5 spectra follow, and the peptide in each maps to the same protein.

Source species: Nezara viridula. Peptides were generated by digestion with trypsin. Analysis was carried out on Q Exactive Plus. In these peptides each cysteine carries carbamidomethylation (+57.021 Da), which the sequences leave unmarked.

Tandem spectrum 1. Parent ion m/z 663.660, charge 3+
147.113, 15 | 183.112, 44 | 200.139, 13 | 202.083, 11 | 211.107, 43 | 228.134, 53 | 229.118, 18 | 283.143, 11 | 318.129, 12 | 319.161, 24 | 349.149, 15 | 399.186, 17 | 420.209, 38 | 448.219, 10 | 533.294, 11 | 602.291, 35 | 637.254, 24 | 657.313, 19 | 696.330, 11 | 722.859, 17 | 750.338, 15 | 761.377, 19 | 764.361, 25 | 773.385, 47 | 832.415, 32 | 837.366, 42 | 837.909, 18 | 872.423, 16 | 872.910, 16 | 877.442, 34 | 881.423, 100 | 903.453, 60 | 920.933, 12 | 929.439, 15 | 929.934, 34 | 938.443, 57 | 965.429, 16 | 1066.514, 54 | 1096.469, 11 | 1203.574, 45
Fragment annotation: 147.113 is y1, 200.139 is a2, 202.083 is internal NS, 211.107 is b2-NH3, 228.134 is b2, 318.129 is internal SET, 319.161 is y3, 420.209 is y4, 533.294 is y5, 602.291 is y11++, 657.313 is y12-H2O++, 722.859 is y13++, 761.377 is y7, 773.385 is y14++, 832.415 is y8, 837.909 is y15++, 872.423 is y16-H2O++, 872.910 is y16-NH3++, 881.423 is y16++, 903.453 is y9, 929.439 is y17-H2O++, 929.934 is y17-NH3++, 938.443 is y17++, 1066.514 is y10, 1203.574 is y11
Suggested sequence: LNSETLQHYAANNLTGDK 99%

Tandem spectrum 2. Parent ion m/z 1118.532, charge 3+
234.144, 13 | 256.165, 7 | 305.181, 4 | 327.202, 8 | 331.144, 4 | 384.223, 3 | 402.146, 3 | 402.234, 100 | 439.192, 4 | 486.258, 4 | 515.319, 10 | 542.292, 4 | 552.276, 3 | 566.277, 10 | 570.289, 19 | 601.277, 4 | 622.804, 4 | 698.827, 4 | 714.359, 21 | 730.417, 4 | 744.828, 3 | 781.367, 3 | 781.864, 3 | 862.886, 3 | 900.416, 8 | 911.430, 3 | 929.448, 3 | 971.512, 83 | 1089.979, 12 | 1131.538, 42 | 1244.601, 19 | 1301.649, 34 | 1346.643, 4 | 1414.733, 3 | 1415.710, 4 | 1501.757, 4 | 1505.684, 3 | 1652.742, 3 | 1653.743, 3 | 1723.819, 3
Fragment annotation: 234.144 is y2, 256.165 is b3, 305.181 is y3, 327.202 is b4, 331.144 is internal CGI, 384.223 is b5, 402.146 is internal CPGS, 402.234 is y4, 486.258 is y11++, 515.319 is y5, 566.277 is y12++, 601.277 is b7, 714.359 is b8, 911.430 is b10-H2O, 929.448 is b10, 971.512 is y11, 1131.538 is y12, 1244.601 is b13, 1301.649 is y14, 1414.733 is y15, 1501.757 is y16, 1505.684 is b15, 1652.742 is b16, 1653.743 is b16 isotope
Suggested sequence: AAIAGCGISQSDLTCFAESLGLCPGSGSALPASK 99%

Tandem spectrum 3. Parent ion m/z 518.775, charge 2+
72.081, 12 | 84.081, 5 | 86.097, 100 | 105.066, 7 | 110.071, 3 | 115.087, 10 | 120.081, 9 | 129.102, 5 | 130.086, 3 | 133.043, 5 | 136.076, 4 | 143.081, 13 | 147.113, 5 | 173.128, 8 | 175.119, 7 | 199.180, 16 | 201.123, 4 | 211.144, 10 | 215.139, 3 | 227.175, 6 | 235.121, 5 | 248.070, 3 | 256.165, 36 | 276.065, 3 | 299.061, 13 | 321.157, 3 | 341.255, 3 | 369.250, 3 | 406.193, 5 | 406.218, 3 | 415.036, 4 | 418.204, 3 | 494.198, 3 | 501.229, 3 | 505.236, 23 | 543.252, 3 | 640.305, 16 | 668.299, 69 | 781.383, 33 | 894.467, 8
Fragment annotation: 86.097 is immonium L/I, 115.087 is a2, 136.076 is immonium Y, 143.081 is b2, 175.119 is y1, 199.180 is internal LL-CO, 227.175 is internal LL, 256.165 is b3, 341.255 is a4, 369.250 is b4, 418.204 is y3, 505.236 is y4, 668.299 is y5, 781.383 is y6, 894.467 is y7
Suggested sequence: AALLYSNER 99%

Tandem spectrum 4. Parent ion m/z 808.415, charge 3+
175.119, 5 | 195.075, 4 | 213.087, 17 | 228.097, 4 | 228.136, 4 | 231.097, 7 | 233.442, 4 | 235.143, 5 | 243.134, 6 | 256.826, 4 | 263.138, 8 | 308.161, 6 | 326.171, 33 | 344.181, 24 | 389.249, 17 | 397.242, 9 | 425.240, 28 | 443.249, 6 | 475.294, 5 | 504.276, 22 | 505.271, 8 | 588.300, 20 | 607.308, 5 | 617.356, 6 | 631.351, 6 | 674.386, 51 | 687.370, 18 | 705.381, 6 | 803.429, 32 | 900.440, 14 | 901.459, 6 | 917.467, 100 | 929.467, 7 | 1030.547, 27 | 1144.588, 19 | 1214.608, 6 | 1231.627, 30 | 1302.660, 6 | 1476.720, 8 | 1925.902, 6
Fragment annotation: 175.119 is y1, 213.087 is b2-H2O, 228.136 is internal NI, 231.097 is b2, 235.143 is internal VY-CO, 243.134 is internal LE, 263.138 is internal VY, 326.171 is b3-H2O, 344.181 is b3, 389.249 is y3, 425.240 is b4-H2O, 443.249 is b4, 475.294 is internal IVYV, 504.276 is y4, 588.300 is b5-H2O, 607.308 is y11-H2O++, 617.356 is y5, 674.386 is y6, 687.370 is b6-H2O, 705.381 is b6, 803.429 is y7, 900.440 is y8-NH3, 917.467 is y8, 1030.547 is y9, 1144.588 is y10, 1214.608 is y11-NH3, 1231.627 is y11, 1302.660 is y12, 1476.720 is y14
Suggested sequence: ETIVYVLESSASNINEGLDTLR 99%

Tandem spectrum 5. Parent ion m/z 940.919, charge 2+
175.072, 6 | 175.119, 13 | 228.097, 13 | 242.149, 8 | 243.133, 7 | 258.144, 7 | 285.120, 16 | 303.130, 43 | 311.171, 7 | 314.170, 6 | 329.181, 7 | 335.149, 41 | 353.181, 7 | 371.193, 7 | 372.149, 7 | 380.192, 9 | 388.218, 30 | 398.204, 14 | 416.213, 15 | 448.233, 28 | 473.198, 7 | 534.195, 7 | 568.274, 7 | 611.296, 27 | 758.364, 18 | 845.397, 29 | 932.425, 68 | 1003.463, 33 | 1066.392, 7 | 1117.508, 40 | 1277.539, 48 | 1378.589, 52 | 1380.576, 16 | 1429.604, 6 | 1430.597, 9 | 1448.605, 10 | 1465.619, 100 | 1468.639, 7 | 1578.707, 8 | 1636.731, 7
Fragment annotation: 175.072 is b2, 175.119 is y1, 228.097 is b3-H2O, 242.149 is internal AGL, 258.144 is internal GLS, 285.120 is b4-H2O, 303.130 is b4, 329.181 is internal SAGL, 335.149 is y2, 388.218 is a5, 398.204 is b5-H2O, 416.213 is b5, 448.233 is y3, 611.296 is y4, 758.364 is y5, 845.397 is y6, 932.425 is y7, 1003.463 is y8, 1117.508 is y9, 1277.539 is y10, 1378.589 is y11, 1465.619 is y12, 1578.707 is y13
Suggested sequence: SSAGLSTCNASSFYICR 99%

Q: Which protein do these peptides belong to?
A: Cytochrome b-c1 complex subunit 2, mitochondrial (NEZAVI_LOCUS8330, A0A9P0HBH9).

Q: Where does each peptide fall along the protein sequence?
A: SSAGLSTCNASSFYICR (82-98), ETIVYVLESSASNINEGLDTLR (114-135), LNSETLQHYAANNLTGDK (195-212), AAIAGCGISQSDLTCFAESLGLCPGSGSALPASK (213-246), AALLYSNER (365-373).

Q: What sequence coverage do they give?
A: That is 100 of 440 residues, so 23%.